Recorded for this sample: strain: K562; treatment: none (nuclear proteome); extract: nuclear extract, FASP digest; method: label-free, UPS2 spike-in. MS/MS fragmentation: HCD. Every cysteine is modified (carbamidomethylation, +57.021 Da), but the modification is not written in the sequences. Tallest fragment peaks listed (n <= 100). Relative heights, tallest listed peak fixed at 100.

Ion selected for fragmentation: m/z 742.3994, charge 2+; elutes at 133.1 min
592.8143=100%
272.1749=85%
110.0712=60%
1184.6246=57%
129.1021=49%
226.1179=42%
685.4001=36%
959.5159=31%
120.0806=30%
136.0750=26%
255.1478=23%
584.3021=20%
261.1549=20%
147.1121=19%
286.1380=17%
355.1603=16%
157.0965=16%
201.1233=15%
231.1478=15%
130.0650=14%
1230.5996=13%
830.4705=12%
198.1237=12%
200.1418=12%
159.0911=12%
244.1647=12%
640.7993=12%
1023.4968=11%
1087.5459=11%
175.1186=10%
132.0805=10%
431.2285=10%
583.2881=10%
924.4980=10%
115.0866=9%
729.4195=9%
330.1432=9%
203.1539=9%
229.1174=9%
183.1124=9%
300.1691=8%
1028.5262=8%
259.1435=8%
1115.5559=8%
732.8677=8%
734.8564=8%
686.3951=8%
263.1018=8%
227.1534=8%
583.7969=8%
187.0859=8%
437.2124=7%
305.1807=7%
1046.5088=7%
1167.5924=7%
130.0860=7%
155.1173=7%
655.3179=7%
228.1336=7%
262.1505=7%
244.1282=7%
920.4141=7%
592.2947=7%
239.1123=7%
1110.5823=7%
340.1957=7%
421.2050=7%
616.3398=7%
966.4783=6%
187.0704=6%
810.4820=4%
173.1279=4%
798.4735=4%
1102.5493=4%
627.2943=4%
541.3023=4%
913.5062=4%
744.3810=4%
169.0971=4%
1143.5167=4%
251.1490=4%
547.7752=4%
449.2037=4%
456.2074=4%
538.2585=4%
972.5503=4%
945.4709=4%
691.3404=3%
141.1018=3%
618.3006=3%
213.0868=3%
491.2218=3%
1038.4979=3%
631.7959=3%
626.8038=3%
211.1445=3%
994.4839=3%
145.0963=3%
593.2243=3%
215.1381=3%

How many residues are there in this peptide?
Residues: 12.

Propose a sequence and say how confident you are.
* WIPQETLNQINK [0.99]

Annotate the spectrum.
* 147.11 = y1
* 261.15 = y2
* 616.34 = y5
* 729.42 = y6
* 830.47 = y7
* 959.52 = y8
* 1184.62 = y10
* 592.81 = y10 2+
* 300.17 = b2
* 129.10 = y1-H2O
* 130.09 = y1-NH3
* 244.13 = y2-NH3
* 1167.59 = y10-NH3
* 584.30 = y10-NH3 2+
* 272.17 = a2
* 355.16 = PQE internal
* 456.21 = PQET internal
* 159.09 = W immonium

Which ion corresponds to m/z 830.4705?
m/z 830.4705 is labelled y7, which refers to the last 7 residues (TLNQINK), charge 1+.